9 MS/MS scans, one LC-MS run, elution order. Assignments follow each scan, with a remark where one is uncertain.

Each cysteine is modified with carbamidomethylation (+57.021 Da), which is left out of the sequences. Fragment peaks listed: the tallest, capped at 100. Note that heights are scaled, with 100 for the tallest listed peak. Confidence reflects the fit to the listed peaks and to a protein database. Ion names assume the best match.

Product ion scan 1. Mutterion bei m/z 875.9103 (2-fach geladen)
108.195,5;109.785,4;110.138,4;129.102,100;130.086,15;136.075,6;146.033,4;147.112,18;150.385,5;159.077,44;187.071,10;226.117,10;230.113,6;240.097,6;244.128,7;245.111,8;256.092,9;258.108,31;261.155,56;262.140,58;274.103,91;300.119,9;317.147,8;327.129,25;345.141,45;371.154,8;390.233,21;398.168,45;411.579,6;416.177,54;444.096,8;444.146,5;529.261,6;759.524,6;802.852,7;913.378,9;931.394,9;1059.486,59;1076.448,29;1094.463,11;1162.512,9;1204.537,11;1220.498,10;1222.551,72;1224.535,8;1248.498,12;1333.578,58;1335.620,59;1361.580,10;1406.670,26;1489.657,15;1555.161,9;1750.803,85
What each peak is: 129.102 -> y(1)-H2O, 130.086 -> y(1)-NH3, 136.075 -> imm(Y), 147.112 -> y(1), 159.077 -> b(2), 187.071 -> internal AD, 244.128 -> y(2)-H2O, 245.111 -> y(2)-NH3, 256.092 -> b(3)-H2O, 258.108 -> internal ADA, 262.140 -> y(2), 274.103 -> b(3), 317.147 -> a(4), 327.129 -> b(4)-H2O, 345.141 -> b(4), 390.233 -> y(3), 398.168 -> b(5)-H2O, 416.177 -> b(5), 529.261 -> b(6), 802.852 -> b(16)++, 1059.486 -> y(10), 1204.537 -> y(11)-H2O, 1220.498 -> a(13), 1222.551 -> y(11), 1248.498 -> b(13), 1333.578 -> a(14), 1335.620 -> y(12), 1361.580 -> b(14), 1406.670 -> y(13), 1489.657 -> b(15), 1750.803 -> prec
Candidate sequences:
1. SADAALYGSSSESLKDK with a sodium ion in place of a proton (+21.982 Da); the site is not settled (prob. 90%)
Observed mass: 1749.806 Da

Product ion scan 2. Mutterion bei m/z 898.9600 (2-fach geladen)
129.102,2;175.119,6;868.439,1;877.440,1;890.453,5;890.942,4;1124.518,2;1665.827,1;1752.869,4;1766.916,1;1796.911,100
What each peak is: 175.119 -> y(1), 890.453 -> prec-NH3++, 1124.518 -> b(12), 1796.911 -> prec
Candidate sequences:
1. SGTGLAQGTTVEQLKER with a sodium ion in place of a proton (+21.982 Da) (unlocalised) (prob. 40%)
Observed mass: 1795.905 Da

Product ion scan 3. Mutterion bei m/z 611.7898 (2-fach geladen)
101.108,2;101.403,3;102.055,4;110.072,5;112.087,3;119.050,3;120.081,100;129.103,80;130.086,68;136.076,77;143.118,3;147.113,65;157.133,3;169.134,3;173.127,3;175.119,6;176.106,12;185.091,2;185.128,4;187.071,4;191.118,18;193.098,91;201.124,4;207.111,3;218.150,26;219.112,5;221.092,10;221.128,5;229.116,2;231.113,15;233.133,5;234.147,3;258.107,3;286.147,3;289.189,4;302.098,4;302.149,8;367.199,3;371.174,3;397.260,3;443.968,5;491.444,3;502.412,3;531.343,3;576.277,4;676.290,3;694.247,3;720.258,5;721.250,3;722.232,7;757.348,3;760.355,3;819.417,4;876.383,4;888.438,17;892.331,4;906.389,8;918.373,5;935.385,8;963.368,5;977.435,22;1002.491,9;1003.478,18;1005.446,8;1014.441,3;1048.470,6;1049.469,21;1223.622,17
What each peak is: 101.108 -> imm(K), 120.081 -> imm(F), 129.103 -> y(1)-H2O, 130.086 -> y(1)-NH3, 136.076 -> imm(Y), 147.113 -> y(1), 193.098 -> a(2), 201.124 -> y(2)-NH3, 218.150 -> y(2), 221.092 -> b(2), 289.189 -> y(3), 720.258 -> b(6), 888.438 -> y(8), 977.435 -> a(9), 1002.491 -> y(9), 1005.446 -> b(9)
Candidate sequences:
1. GYNSFEITAAK, carrying a sodium ion in place of a proton (+21.982 Da) at an undetermined site (prob. 90%)
Observed mass: 1221.565 Da

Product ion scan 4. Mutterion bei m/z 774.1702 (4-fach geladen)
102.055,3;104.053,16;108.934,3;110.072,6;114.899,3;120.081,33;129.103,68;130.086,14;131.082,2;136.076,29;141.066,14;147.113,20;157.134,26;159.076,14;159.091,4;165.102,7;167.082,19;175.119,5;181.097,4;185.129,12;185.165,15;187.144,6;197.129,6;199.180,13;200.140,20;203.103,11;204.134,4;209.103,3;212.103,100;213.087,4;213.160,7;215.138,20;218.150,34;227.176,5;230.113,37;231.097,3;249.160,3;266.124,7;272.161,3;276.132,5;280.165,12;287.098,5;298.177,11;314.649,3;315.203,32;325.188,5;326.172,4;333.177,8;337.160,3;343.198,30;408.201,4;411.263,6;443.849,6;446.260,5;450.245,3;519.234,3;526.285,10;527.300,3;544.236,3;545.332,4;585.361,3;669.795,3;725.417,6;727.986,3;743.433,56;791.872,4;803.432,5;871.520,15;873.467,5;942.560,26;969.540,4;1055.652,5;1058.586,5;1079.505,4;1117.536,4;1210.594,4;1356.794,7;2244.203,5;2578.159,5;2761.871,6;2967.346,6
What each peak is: 102.055 -> imm(E), 104.053 -> imm(M), 110.072 -> imm(H), 129.103 -> y(1)-H2O, 130.086 -> y(1)-NH3, 131.082 -> a(2), 141.066 -> b(2)-H2O, 147.113 -> y(1), 157.134 -> internal AI-CO, 159.076 -> b(2), 185.129 -> internal AI, 185.165 -> internal VI-CO, 187.144 -> internal IT-CO, 197.129 -> internal IT-H2O, 199.180 -> internal II-CO, 200.140 -> y(2)-H2O, 203.103 -> internal TE-CO, 209.103 -> internal HA, 212.103 -> b(3)-H2O, 213.087 -> internal TE-H2O, 213.160 -> internal VI, 215.138 -> internal IT, 218.150 -> y(2), 227.176 -> internal II, 230.113 -> b(3), 231.097 -> internal TE, 266.124 -> internal AGH, 272.161 -> internal SAI, 280.165 -> internal PTV-H2O, 287.098 -> internal N(+0.98)GN, 298.177 -> internal PTV, 315.203 -> a(4), 325.188 -> b(4)-H2O, 333.177 -> y(3), 337.160 -> internal AGHA, 343.198 -> b(4), 411.263 -> internal PTVI, 446.260 -> y(4), 526.285 -> internal PTVID, 545.332 -> y(5), 725.417 -> y(7)-H2O, 743.433 -> y(7), 871.520 -> y(8), 942.560 -> y(9), 1055.652 -> y(10), 1356.794 -> y(13)
Candidate sequences:
1. ASAIITEN(+0.98)GNLAGHAAIMGMLLAKPTVIDAK selected as M+1 (prob. 70%)
2. ASAIITENGN(+0.98)LAGHAAIMGMLLAKPTVIDAK selected as M+1 (prob. 15%)
Observed mass: 3092.652 Da (M+1 peak)

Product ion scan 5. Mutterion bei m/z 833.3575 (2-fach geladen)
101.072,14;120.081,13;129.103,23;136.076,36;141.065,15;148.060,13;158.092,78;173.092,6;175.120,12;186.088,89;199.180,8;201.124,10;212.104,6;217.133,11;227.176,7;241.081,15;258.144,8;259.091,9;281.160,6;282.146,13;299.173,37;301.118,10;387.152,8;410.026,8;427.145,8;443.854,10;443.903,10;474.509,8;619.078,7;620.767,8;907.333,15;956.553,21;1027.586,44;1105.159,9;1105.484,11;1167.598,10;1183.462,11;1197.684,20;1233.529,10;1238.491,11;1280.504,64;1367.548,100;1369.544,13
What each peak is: 101.072 -> imm(Q), 120.081 -> imm(F), 136.076 -> imm(Y), 148.060 -> y(1), 158.092 -> a(2), 186.088 -> b(2), 201.124 -> internal IS, 281.160 -> b(3)-H2O, 282.146 -> b(3)-NH3, 299.173 -> b(3), 427.145 -> y(3), 1183.462 -> y(9), 1280.504 -> y(10), 1367.548 -> y(11)
Candidate sequences:
1. NAISPFEMYSVQEE with a sodium ion in place of a proton (+21.982 Da) (unlocalised) (prob. 90%)
Observed mass: 1664.700 Da

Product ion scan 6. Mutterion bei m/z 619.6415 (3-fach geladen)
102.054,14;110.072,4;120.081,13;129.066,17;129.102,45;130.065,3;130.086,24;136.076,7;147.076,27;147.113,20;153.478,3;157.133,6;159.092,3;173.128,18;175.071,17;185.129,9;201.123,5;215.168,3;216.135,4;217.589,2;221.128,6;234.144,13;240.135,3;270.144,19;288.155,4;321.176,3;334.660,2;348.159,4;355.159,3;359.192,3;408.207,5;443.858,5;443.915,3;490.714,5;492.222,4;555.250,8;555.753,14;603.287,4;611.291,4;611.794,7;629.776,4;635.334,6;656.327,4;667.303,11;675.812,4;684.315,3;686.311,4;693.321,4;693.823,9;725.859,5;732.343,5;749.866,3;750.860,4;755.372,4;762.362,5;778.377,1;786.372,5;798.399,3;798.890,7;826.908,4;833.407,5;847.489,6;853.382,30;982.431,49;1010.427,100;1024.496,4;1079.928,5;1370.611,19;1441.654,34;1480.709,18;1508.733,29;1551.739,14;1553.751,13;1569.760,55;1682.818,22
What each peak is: 129.102 -> y(1)-H2O, 130.086 -> y(1)-NH3, 147.076 -> a(2), 147.113 -> y(1), 157.133 -> internal LA-CO, 159.092 -> imm(W), 173.128 -> internal SL-CO, 175.071 -> b(2), 185.129 -> internal LA, 201.123 -> internal SL, 216.135 -> y(2)-H2O, 234.144 -> y(2), 270.144 -> b(3)-H2O, 288.155 -> b(3), 321.176 -> y(3), 359.192 -> b(4), 408.207 -> y(4), 635.334 -> y(6), 684.315 -> y(12)-H2O++, 693.321 -> y(12)++, 749.866 -> y(13)++, 833.407 -> y(15)-NH3++, 847.489 -> y(8), 982.431 -> a(9), 1010.427 -> b(9), 1480.709 -> y(13)-H2O, 1551.739 -> y(14)-H2O, 1569.760 -> y(14), 1682.818 -> y(15)
Candidate sequences:
1. SSLAIGQWEVILNSSSK plus a calcium ion in place of two protons (+37.947 Da), site not determined (prob. 90%)
Observed mass: 1855.903 Da

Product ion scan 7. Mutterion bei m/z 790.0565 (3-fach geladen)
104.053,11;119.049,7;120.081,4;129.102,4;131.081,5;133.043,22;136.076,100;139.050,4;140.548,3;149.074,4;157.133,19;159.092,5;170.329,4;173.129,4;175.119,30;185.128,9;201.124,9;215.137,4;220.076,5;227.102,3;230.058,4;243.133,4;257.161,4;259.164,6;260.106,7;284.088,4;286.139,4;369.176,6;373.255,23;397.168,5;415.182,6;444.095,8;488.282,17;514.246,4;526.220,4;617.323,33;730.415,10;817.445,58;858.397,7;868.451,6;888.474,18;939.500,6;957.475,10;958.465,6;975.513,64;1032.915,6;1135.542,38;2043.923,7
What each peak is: 104.053 -> imm(M), 133.043 -> imm(C(cam)), 136.076 -> imm(Y), 157.133 -> a(2), 173.129 -> internal SL-CO, 175.119 -> y(1), 185.128 -> b(2), 201.124 -> internal SL, 215.137 -> internal IE-CO, 243.133 -> internal IE, 257.161 -> y(2)-NH3, 260.106 -> internal MQ, 286.139 -> internal N(+0.98)GI, 373.255 -> y(3), 415.182 -> internal N(+0.98)GIE, 488.282 -> y(4), 617.323 -> y(5), 730.415 -> y(6), 817.445 -> y(7), 858.397 -> b(8), 888.474 -> y(8), 957.475 -> b(9), 975.513 -> y(9), 1135.542 -> y(10)
Candidate sequences:
1. ALMQN(+0.98)GIEVYICSASLEDVVR (prob. 85%)
Bond coverage: 12 of 20
Observed mass: 2367.148 Da

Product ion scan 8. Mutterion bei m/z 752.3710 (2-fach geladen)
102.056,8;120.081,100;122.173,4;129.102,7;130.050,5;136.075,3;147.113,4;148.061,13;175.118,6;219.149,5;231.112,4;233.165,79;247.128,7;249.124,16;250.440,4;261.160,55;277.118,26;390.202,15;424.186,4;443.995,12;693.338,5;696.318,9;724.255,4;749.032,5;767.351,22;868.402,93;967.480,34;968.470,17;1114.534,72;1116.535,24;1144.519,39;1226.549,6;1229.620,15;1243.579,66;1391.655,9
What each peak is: 102.056 -> imm(E), 120.081 -> imm(F), 130.050 -> y(1)-H2O, 148.061 -> y(1), 233.165 -> a(2), 247.128 -> y(2), 249.124 -> internal FE-CO, 261.160 -> b(2), 277.118 -> internal FE, 390.202 -> b(3), 424.186 -> internal FEF, 696.318 -> y(6), 767.351 -> y(7), 868.402 -> y(8), 967.480 -> y(9), 1114.534 -> y(10), 1116.535 -> a(10), 1144.519 -> b(10), 1226.549 -> y(11)-NH3, 1243.579 -> y(11)
Candidate sequences:
1. IFEFVTAANELVE with a sodium ion in place of a proton (+21.982 Da) (unlocalised) (prob. 90%)
Observed mass: 1502.727 Da

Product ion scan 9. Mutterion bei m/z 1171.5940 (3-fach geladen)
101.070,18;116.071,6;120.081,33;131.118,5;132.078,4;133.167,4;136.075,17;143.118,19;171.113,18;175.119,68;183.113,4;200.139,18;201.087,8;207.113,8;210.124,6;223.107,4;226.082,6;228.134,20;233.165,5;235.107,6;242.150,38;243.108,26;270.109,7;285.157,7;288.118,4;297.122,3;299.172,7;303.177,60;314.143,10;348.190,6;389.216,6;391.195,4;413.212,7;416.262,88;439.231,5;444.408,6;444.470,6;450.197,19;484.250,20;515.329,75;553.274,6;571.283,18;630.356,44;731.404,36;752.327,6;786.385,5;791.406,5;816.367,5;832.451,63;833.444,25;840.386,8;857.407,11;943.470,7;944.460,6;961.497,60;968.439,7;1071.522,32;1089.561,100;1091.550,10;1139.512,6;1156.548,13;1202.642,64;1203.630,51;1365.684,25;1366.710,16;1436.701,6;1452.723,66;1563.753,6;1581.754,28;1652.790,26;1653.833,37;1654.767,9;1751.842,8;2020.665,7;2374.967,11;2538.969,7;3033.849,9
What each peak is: 101.070 -> imm(Q), 120.081 -> imm(F), 136.075 -> imm(Y), 143.118 -> a(2), 171.113 -> b(2), 175.119 -> y(1), 270.109 -> internal TEG-H2O, 285.157 -> b(3), 288.118 -> internal TEG, 303.177 -> y(2), 314.143 -> internal NQA, 348.190 -> internal SFI, 389.216 -> internal FIQ, 391.195 -> internal GVSF, 413.212 -> b(4), 416.262 -> y(3), 484.250 -> b(5), 553.274 -> b(6)-H2O, 571.283 -> b(6)
Candidate sequences:
1. GLNQASKNIQN(+0.98)GVSFIQTTEGYLAETTDILQR selected as M+2 (prob. 65%)
2. GLNQASKN(+0.98)IQNGVSFIQTTEGYLAETTDILQR selected as M+2 (prob. 10%)
Observed mass: 3511.760 Da (M+2 peak)

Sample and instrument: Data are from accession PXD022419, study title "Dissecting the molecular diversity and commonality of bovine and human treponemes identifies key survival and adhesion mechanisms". The sample: material: cell pellet. Peptides were generated by digestion with trypsin. The instrument used was Q Exactive.